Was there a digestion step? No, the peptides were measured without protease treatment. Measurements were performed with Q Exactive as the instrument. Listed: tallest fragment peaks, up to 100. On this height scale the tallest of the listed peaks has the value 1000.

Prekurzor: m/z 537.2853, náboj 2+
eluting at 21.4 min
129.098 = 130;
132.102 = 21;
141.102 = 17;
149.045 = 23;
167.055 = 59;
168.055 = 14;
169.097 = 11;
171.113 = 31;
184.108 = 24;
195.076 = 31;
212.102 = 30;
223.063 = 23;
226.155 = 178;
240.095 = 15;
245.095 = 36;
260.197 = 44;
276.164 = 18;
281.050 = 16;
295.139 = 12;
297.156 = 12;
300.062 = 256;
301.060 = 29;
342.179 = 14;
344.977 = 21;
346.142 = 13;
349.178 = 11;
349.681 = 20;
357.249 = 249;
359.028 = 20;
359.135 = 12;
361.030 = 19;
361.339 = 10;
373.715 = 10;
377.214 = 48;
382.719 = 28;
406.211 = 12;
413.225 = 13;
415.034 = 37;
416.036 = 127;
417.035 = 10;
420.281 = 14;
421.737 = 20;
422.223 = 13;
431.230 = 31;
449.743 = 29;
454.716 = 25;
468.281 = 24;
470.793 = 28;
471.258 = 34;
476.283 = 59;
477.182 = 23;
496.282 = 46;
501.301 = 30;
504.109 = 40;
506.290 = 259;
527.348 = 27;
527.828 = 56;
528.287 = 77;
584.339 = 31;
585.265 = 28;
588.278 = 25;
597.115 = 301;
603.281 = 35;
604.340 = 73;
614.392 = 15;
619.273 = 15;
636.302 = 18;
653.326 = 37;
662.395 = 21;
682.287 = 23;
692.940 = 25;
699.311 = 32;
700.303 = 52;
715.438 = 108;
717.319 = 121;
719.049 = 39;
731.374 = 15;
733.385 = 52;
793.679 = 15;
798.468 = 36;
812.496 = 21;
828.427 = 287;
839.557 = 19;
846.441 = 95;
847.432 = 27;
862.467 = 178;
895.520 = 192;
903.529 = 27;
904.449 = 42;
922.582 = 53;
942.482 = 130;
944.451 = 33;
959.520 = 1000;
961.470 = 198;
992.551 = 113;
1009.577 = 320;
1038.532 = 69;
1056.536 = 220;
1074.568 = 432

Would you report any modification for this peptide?
Yes, it is modified: oxidation on M3.

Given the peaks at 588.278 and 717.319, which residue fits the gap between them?
With a residue mass of 129.043, glutamate (E) matches the gap of 129.041.

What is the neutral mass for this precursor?
Applying (m/z − 1.00728) × 2 yields 1072.556 Da.

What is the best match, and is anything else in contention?
NPM[+15.9949]TKEPKL
Assignment confidence: secure, 99%
Alternative assignments: none in contention

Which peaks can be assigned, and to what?
132.102 is y_1; 184.108 is a_2; 195.076 is b_2-NH3; 212.102 is b_2; 260.197 is y_2; 295.139 is b_3-CH4SO; 346.142 is int PM[+15.9949]T; 357.249 is y_3; 359.135 is b_3; 468.281 is y_4-H2O; 471.258 is y_8-H2O 2+; 528.287 is precursor-H2O 2+; 588.278 is b_5; 603.281 is int PM[+15.9949]TKE; 614.392 is y_5; 653.326 is b_6-CH4SO; 699.311 is b_6-H2O; 700.303 is b_6-NH3; 715.438 is y_6; 717.319 is b_6; 798.468 is y_7-CH4SO; 862.467 is y_7; 895.520 is y_8-CH4SO; 942.482 is b_8; 959.520 is y_8

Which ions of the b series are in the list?
b2, b3, b5, b6 and b8.

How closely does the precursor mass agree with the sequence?
Calculation gives m/z 537.2866, hence an error of -2.5 ppm.